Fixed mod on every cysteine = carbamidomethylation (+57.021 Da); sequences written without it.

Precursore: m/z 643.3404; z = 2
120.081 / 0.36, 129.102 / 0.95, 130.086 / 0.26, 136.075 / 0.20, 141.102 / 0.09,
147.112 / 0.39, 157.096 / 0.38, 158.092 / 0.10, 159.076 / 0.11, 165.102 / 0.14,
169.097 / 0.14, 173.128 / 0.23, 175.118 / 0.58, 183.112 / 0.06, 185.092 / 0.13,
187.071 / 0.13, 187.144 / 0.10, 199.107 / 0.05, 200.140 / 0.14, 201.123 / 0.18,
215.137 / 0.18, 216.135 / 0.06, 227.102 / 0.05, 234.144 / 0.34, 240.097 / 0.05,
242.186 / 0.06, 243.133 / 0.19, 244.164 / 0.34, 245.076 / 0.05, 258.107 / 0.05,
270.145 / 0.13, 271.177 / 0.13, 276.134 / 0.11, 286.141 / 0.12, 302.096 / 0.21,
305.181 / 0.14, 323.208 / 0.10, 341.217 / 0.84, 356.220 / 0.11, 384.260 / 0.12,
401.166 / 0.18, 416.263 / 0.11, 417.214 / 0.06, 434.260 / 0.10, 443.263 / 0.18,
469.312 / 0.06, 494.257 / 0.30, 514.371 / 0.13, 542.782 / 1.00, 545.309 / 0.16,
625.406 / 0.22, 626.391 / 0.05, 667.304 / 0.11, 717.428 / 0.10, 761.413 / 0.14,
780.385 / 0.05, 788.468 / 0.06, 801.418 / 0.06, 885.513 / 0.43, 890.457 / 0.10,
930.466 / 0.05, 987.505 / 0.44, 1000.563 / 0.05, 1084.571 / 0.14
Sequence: VGEDPATFKPPK - firm
Mods: none
Calculated mass: 1284.6714 Da
Error: -4.0 ppm
Intensity explained: 44%
Bonds covered: 9 of 11
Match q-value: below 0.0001
Neutral mass: 1284.666 Da
Peak labels: [(147.112, "y_1"), (244.164, "y_2"), (341.217, "y_3"), (469.312, "y_4"), (717.428, "y_6"), (788.468, "y_7"), (885.513, "y_8"), (443.263, "y_8²⁺"), (1000.563, "y_9"), (157.096, "b_2"), (286.141, "b_3"), (401.166, "b_4"), (130.086, "y_1-NH3"), (323.208, "y_3-H2O"), (434.260, "y_8-H2O²⁺"), (129.102, "a_2"), (270.145, "int PAT"), (302.096, "int GED"), (417.214, "int PATF"), (545.309, "int PATFK"), (120.081, "imm. F")]

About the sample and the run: Sampled organism(s): Mus musculus. Experimental condition: material: male germ cells; fraction: fraction 1. Enzyme used for proteolysis: trypsin. Mass spectrometer: Q Exactive HF. Fragmentation method: HCD.